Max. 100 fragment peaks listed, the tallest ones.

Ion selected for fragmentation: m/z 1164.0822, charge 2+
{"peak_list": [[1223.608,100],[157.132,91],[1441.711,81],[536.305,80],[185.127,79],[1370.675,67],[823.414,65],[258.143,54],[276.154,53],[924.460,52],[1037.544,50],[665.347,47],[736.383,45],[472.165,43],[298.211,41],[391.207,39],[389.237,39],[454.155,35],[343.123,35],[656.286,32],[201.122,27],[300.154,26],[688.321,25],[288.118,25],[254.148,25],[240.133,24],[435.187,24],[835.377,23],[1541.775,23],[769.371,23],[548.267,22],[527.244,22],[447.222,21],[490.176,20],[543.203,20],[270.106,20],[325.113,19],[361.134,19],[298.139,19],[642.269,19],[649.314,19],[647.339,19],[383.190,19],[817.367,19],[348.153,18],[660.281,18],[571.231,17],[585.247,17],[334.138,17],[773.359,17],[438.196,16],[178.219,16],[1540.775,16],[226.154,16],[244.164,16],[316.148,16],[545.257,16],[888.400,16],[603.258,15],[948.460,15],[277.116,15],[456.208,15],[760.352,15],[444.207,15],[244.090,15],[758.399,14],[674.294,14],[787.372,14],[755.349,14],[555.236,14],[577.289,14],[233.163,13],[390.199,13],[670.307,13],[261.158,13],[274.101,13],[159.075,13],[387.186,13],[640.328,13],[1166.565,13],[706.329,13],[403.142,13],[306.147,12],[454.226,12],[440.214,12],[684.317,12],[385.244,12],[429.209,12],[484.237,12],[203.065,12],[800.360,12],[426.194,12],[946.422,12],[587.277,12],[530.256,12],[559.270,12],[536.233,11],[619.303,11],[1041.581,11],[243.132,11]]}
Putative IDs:
#1 AILSDGTEVAFGELTSAEFIEK, high
Formula: C104H163N23O37 | Mass error: -3.5 ppm | Matched intensity: 59% | Bonds covered: 15 of 21 | Protein's organism: Flavobacterium johnsoniae | Precursor neutral mass: 2326.150 Da | Order not shown by the fragments: A1-I2, D5-E8, G12-E13, E21-K22
Marked peaks:
y_2 276.154
y_3 389.237
y_4 536.305
y_5 665.347
y_6 736.383
y_7 823.414
y_8 924.460
y_9 1037.544
y_11 1223.608
y_12 1370.675
y_13 1441.711
y_14 1540.775
b_2 185.127
b_3 298.211
b_4 385.244
b_8 787.372
y_2-H2O 258.143
y_5-H2O 647.339
b_7-H2O 640.328
b_8-H2O 769.371
a_2 157.132
int GT 159.075
int LS 201.122
int SD 203.065
int FI-CO 233.163
int EL 243.132
int FI 261.158
int GTE-H2O 270.106
int DGT 274.101
int EF 277.116
int GTE 288.118
int LSD-H2O 298.139
int EVA 300.154
int LSD 316.148
int FGE 334.138
int AEF 348.153
int SDGT 361.134
int GTEV 387.186
int EFI 390.199
int DGTE 403.142
int SAEF 435.187
int EVAF 447.222
y_14 iso1 1541.775

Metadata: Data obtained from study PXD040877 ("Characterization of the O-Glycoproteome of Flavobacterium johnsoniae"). Sample from Flavobacterium johnsoniae UW101. Sample details: strain: UW101; material: soluble fraction; extract: SDS-PAGE gel bands, trypsin digest. Proteins were digested with trypsin. The measurements were made on Orbitrap Fusion Lumos.